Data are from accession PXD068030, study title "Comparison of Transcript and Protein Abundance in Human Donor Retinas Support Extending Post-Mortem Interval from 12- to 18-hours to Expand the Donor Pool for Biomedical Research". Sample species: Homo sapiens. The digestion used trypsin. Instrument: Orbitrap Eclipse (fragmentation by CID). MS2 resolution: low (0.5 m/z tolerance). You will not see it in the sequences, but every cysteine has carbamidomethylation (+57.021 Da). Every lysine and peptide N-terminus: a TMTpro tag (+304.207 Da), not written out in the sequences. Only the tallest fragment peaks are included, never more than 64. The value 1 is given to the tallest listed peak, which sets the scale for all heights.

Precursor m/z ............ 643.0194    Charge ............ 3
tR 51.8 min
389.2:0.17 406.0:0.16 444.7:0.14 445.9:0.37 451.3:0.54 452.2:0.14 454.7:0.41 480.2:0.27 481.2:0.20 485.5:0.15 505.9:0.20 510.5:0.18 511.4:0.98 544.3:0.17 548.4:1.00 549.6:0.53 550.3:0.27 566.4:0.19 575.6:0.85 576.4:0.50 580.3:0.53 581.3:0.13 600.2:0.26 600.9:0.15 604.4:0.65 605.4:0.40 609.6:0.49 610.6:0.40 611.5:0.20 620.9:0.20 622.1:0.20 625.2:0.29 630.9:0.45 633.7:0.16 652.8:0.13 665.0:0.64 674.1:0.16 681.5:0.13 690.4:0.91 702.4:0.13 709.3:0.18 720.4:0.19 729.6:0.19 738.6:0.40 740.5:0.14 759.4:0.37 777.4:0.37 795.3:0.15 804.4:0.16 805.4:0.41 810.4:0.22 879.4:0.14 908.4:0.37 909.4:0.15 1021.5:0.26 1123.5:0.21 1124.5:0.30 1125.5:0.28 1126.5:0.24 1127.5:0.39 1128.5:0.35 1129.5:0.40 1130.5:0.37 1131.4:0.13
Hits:
#1 CTQTLLEGDGPK - high, 99%
Calculated monoisotopic mass: 1926.0378 Da
Bond coverage: 8 of 11
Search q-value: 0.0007
Protein match: Cellular retinoic acid-binding protein 1 (CRABP1, P29762)
Residues: 96-107
Taxon: Homo sapiens
Neutral mass: 1926.036 Da
Residues whose order the peaks leave open: C1-T4
Fragment annotation:
- 451.3: y(1)
- 452.2: y(1) isotope
- 510.5: y(7)^2+
- 511.4: b(6)^2+
- 548.4: y(2)
- 575.6: b(7)^2+
- 604.4: b(8)^2+
- 605.4: y(3)
- 652.8: b(9)-H2O^2+
- 681.5: y(10)^2+ or b(10)-H2O^2+
- 690.4: b(10)^2+
- 702.4: y(4)-H2O
- 720.4: y(4)
- 777.4: y(5)
- 795.3: b(4)
- 908.4: b(5)
- 909.4: b(5) isotope
- 1021.5: b(6)